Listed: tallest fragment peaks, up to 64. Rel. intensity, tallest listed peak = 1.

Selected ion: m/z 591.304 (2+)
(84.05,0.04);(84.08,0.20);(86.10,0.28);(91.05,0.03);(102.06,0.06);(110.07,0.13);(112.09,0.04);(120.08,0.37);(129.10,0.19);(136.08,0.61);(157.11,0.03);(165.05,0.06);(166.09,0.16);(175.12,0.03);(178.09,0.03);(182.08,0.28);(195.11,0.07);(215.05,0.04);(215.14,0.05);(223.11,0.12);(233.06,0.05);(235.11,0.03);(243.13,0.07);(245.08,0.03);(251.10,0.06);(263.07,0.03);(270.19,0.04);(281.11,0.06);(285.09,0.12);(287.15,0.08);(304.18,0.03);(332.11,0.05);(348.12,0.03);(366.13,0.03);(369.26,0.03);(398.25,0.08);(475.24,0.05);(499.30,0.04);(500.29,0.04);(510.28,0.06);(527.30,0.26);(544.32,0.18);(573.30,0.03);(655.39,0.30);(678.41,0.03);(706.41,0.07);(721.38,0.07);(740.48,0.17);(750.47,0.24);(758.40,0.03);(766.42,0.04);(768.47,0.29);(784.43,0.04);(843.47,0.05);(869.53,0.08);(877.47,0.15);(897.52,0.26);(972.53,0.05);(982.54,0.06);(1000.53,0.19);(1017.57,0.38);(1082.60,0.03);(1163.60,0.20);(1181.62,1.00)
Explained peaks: {"Imm-Y": 136.08, "b5": 655.39, "b6": 768.47, "y1": 182.08, "Imm-L/I": 86.10, "b7": 897.52, "b4": 527.30, "b6-H2O": 750.47, "Imm-K-NH3": 84.08, "b8": 1000.53, "a6": 740.48, "y2": 285.09, "b3": 398.25, "a7": 869.53, "Imm-E": 102.06, "a8": 972.53, "Imm-E-H2O": 84.05, "Imm-R-NH3": 112.09, "b2": 270.19, "a4": 499.30}
Candidates, best first:
1) RIQEKLECY (near certain, 99%)
Theoretical neutral mass: 1180.5910 Da
Matched intensity: 45%
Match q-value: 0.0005
Organism: Homo sapiens

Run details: The sample analysed here came from Homo sapiens. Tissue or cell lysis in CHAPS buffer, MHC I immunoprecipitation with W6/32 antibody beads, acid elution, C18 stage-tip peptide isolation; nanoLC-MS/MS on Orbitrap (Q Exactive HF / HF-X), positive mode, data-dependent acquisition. Recorded for this sample: extract: MHC class I immunoprecipitated peptides. The samples were not digested with a protease.